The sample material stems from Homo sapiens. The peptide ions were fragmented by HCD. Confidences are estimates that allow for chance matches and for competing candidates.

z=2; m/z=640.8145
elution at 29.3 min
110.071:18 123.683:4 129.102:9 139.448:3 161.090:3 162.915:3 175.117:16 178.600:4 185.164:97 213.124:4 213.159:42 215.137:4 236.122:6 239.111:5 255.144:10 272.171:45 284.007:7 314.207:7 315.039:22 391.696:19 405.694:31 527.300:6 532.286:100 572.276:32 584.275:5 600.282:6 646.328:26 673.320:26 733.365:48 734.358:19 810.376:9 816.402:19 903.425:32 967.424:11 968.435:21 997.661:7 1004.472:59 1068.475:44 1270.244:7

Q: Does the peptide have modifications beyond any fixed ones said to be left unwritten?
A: Yes, the following: oxidation on M5.

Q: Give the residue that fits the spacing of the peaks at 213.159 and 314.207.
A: The spacing of 101.048 matches threonine (T), whose residue mass is 101.048.

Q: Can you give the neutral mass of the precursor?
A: Computed: 1279.614 Da. Method: (m/z − 1.00728) × 2.

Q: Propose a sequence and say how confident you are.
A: VITSM[Oxidation]SNPYPR (confident, 99%)

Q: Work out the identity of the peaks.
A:
  175.117 y_1
  185.164 a_2
  213.159 b_2
  215.137 internal IT
  255.144 y_2-NH3
  272.171 y_2
  314.207 b_3
  532.286 y_4
  646.328 y_5
  733.365 y_6
  816.402 y_7-CH4SO
  903.425 y_8-CH4SO
  967.424 y_8
  1004.472 y_9-CH4SO
  1068.475 y_9

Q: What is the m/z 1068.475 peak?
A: Ion y_9 is the peak at m/z 1068.475: the last 9 residues (TSMSNPYPR), charge 1+.

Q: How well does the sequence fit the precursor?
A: Against the calculated m/z of 640.8188, the error is -6.7 ppm.

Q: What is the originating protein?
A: Fos-related antigen 2 (FOSL2, P15408), residues 68 to 78.